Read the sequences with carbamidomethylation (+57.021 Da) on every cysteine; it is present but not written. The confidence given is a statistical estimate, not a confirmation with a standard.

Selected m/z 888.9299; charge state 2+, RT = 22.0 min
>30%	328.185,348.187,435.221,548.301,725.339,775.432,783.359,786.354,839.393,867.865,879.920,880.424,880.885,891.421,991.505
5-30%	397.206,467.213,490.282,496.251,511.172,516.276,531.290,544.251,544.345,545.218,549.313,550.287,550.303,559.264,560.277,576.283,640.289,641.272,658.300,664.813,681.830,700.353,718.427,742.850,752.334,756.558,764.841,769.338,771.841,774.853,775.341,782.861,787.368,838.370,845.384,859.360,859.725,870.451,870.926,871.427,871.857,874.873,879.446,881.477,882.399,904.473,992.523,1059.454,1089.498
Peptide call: VLDSENQSEGGILSSNK [high]
Precursor error: -4.8 ppm
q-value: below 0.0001
Neutral mass: 1775.845 Da
Fragment ions:
  880.424 p-NH3^2
  435.221 y4
  548.301 y5
  775.432 y8
  879.920 p-H2O^2
  991.505 y10
  328.185 b3
  839.393 y16^2
  725.339 y14^2
  786.354 b7
  348.187 y3
  496.251 y10^2
  544.251 b5
  681.830 y13^2
  904.473 y9
  397.206 b4-H2O
  641.272 b6-NH3
  1059.454 b10
  560.277 y11^2
  640.289 b6-H2O
  769.338 b7-NH3
  782.861 y15^2
  658.300 b6

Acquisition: Taxon: Flavobacterium sp. F52. Recorded for this sample: strain: DSM2064 (UW101); material: whole cells; medium: minimal A medium with xyloglucan. The digest was prepared with trypsin. Spectrometer: Orbitrap Fusion.